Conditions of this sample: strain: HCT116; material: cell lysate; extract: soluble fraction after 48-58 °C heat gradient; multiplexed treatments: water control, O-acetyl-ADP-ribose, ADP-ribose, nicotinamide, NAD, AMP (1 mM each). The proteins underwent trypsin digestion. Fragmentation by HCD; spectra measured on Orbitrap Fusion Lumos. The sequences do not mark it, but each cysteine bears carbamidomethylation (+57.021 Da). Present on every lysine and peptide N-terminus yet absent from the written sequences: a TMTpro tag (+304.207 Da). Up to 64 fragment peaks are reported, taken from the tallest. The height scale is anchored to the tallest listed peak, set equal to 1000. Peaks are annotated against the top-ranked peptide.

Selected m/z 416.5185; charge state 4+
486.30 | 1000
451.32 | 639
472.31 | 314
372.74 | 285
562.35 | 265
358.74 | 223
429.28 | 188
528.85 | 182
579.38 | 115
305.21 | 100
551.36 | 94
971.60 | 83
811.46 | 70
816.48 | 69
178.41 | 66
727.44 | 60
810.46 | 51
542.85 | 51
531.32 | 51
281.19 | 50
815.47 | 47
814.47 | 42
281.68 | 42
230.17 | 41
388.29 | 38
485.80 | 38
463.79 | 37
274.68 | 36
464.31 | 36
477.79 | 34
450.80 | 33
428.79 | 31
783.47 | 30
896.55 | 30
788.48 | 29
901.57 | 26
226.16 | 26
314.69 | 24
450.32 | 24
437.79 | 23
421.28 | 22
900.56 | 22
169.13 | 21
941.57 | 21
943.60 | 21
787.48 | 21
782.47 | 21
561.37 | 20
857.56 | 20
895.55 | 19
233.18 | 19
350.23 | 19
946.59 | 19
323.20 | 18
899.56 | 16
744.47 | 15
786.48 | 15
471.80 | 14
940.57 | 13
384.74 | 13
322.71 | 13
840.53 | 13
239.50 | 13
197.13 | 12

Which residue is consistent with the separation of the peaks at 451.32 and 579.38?
Delta = 128.06; match: glutamine (Q) (residue mass 128.06).

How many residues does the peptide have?
Peptide length = 9 residues.

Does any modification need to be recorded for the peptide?
No modifications to list.

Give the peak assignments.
[(451.32, "y1 +K"), (226.16, "y1++"), (579.38, "y2 +Q"), (274.68, "b2++ +SR"), (323.20, "b3++ +P"), (744.47, "b4 +V"), (372.74, "b4++"), (857.56, "b5 +I"), (429.28, "b5++"), (971.60, "b6 +N"), (486.30, "b6++"), (542.85, "b7++ +I"), (561.37, "y2-H2O"), (562.35, "y2-NH3"), (281.68, "y2-NH3++"), (531.32, "b2-NH3"), (314.69, "b3-NH3++"), (727.44, "b4-NH3"), (840.53, "b5-NH3"), (477.79, "b6-NH3++"), (943.60, "a6"), (169.13, "int PV-CO"), (197.13, "int PV"), (305.21, "intact tag")]

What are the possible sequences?
#1 SRPVINIQK - confident